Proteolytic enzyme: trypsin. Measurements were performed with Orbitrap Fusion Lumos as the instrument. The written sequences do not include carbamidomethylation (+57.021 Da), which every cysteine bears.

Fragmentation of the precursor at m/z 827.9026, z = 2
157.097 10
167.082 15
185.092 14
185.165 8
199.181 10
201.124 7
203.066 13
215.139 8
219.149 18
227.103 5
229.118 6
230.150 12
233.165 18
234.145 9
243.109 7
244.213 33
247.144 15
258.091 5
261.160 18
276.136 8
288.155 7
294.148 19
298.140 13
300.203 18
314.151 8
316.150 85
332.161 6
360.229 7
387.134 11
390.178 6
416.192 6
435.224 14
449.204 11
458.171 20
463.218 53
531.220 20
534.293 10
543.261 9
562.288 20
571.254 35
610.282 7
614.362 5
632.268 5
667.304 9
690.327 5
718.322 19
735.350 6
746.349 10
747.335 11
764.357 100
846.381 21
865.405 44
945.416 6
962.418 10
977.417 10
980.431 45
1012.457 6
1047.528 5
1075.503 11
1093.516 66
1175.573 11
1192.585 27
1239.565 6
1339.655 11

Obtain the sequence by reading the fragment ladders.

With a charge of 2+, the precursor at m/z 827.9026 amounts to 1653.791 Da as a neutral molecule.

The y ladder begins at 19.018 (water plus a proton) and is read from the C-terminus:
y2 234.145: +215.127 = a gap that could be K + S
y? 610.282: +376.137 = a gap of unknown composition
y? 667.304: +57.022 = G
y? 764.357: +97.053 = P
y? 865.405: +101.048 = T
y? 980.431: +115.026 = D
y? 1093.516: +113.085 = L/I
y? 1339.655: +246.139 = a gap that could be F + V
Last y ion to whole peptide (MH+): 315.14 = a gap of unknown composition

In the b series, reading runs from the N-terminus and begins at a proton (1.007):
b2 203.066: +202.059 = a gap that could be A + M, or D + S
b3 316.150: +113.084 = L/I
b4 463.218: +147.068 = F
b5 562.288: +99.070 = V
b? 1192.585: +630.297 = a gap of unknown composition

b 1192.585 plus y 610.282 differs from the neutral mass plus two protons by 147.06 = F
b 1192.585 plus y 234.145 differs from the neutral mass plus two protons by 229.08 = a gap that could be D + N

What the steps support is <202.059>LFVLDTPGF<229.08><215.127>; they leave the rest open. Each L may be isoleucine.

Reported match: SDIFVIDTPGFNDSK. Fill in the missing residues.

202.059: SD, 202.059 by calculation
229.08: ND, 229.070 by calculation
215.127: SK, 215.127 by calculation
Its calculated mass is 1653.789 Da, and the precursor gives 1653.791.

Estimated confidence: firm
Peak labels: 234.145 y2 +SK, 610.282 y5 +FND, 667.304 y6 +G, 764.357 y7 +P, 865.405 y8 +T, 980.431 y9 +D, 1093.516 y10 +I, 1339.655 y12 +FV, 203.066 b2 +SD, 316.150 b3 +I, 463.218 b4 +F, 562.288 b5 +V, 1192.585 b11, 746.349 y7-H2O, 747.335 y7-NH3, 962.418 y9-H2O, 1075.503 y10-H2O, 298.140 b3-H2O, 288.155 a3, 435.224 a4, 534.293 a5, 201.124 int(DI-CO), 219.149 int(FV-CO), 229.118 int(DI), 233.165 int(IF-CO), 247.144 int(FV), 261.160 int(IF), 360.229 int(IFV), 416.192 int(PGFN), 531.220 int(PGFND)